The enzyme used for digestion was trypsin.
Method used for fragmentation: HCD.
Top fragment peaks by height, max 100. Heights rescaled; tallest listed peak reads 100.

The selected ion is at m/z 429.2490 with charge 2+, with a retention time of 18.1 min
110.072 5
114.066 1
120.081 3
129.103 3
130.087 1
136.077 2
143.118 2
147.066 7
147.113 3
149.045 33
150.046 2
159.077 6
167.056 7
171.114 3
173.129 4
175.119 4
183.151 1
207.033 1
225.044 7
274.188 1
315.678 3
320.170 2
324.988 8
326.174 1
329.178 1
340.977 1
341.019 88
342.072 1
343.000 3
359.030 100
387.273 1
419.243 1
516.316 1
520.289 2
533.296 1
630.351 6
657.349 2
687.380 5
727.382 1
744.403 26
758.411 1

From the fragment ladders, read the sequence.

The precursor appears at m/z 429.2490 with charge 2+; its neutral mass is 856.483 Da.

y-ion ladder, read starting at the C-terminus, from H2O plus a proton (19.018):
y1 175.119: +156.101 = R
y2 274.188: +99.069 = V
y3 387.273: +113.085 = L/I
y4 516.316: +129.043 = E
y6 687.380: +171.064 = a gap that may be G + N (this step gives no order)
y7 744.403: +57.023 = G
Going from the last y ion to the whole peptide (MH+): 113.09 = L/I

Combined: LG<gap 171.064>ELVR. These steps give only the mass of each gap. I and L are not distinguished.

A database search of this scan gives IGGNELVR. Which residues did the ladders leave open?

171.064 Da is GN, whose residues add up to 171.064.
Peptide mass: 856.477 Da (calculated).

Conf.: confident
Fragment matches:
175.119,y1
274.188,y2
387.273,y3
516.316,y4
687.380,y6
744.403,y7
171.114,b2
727.382,y7-NH3
143.118,a2